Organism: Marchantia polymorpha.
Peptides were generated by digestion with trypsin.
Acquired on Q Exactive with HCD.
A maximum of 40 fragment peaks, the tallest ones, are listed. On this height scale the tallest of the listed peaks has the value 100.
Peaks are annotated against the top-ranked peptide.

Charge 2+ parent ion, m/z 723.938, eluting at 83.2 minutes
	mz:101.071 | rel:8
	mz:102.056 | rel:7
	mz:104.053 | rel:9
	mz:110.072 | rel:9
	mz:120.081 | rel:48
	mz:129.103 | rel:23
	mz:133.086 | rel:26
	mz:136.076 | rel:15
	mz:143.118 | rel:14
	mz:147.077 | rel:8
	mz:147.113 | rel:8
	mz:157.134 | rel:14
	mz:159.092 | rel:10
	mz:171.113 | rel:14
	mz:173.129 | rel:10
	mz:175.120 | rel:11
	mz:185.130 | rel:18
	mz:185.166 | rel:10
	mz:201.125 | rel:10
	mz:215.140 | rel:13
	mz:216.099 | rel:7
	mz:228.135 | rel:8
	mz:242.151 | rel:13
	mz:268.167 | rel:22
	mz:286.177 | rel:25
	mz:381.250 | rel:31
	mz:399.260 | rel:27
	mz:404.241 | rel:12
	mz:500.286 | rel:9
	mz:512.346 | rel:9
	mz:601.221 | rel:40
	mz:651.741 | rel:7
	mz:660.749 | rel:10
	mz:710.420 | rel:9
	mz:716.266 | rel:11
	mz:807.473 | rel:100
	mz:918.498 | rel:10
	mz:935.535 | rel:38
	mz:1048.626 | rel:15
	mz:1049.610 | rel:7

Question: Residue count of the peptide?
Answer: Its length is 13 residues.

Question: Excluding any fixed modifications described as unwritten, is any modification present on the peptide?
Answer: Nope.

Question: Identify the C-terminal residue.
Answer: R, arginine.

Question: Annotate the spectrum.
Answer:
ion	m/z
Q immonium	101.071
E immonium	102.056
a2	157.134
y1	175.120
b2	185.130
internal LT	215.140
internal IQ	242.151
b3-H2O	268.167
b3	286.177
b4-H2O	381.250
b4	399.260
y7^2	404.241
y4	500.286
b5	512.346
y6	710.420
y7	807.473
y8-NH3	918.498
y8	935.535
y9	1048.626

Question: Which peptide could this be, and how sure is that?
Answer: ALTLIQPPLPVER, probability 99%

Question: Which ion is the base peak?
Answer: m/z: 807.473 | Ion: y7 | Description: the last 7 residues (PPLPVER), charge 1+

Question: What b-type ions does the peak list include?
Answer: b2, b3, b4 and b5.

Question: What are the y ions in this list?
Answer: y1, y4, y6, y7, y8 and y9.

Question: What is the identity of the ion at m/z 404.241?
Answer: That's y7^2 at m/z 404.241, in other words the last 7 residues (PPLPVER), charge 2+.